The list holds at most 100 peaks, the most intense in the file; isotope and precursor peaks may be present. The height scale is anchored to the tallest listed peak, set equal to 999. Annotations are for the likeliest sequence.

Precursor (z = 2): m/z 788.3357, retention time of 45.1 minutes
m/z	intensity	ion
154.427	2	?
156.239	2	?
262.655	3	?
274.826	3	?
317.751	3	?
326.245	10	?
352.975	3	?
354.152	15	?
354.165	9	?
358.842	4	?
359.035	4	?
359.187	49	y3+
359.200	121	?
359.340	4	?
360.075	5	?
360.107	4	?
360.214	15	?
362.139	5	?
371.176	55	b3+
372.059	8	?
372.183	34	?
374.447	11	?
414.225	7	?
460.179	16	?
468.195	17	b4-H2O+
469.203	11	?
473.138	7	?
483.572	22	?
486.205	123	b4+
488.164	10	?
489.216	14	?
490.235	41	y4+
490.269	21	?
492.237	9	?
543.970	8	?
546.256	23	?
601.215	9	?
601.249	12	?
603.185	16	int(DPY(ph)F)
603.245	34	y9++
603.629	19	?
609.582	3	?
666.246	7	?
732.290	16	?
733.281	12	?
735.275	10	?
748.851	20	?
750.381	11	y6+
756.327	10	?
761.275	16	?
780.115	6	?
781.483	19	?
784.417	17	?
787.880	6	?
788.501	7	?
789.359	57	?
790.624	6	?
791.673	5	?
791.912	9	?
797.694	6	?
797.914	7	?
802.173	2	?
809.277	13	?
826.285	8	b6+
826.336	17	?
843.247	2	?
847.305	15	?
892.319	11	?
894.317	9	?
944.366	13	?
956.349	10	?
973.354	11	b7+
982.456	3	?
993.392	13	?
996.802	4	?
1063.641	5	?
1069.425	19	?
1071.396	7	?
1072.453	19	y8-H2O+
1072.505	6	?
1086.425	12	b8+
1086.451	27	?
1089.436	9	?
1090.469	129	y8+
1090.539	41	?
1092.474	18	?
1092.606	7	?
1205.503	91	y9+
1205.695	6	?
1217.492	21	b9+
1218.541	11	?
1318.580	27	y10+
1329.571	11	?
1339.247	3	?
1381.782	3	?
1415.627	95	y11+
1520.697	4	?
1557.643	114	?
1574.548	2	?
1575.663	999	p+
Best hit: C(cam)PLDPY(ph)FIMPDK (confidence 99%)
Precursor error: +1.1 ppm | Intensity explained: 62% | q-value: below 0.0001 | From protein: DNA replication licensing factor MCM5 (MCM5, P33992) | Residues: 207-218 | Species: Homo sapiens | Order not shown by the fragments: P5-Y6, P10-K12

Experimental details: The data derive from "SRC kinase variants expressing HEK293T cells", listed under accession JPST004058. The sample material stems from Homo sapiens. Experimental condition: strain: HEK293T; material: cell lysate; extract: TiO2 phosphopeptide enrichment. Protein digestion was performed with trypsin.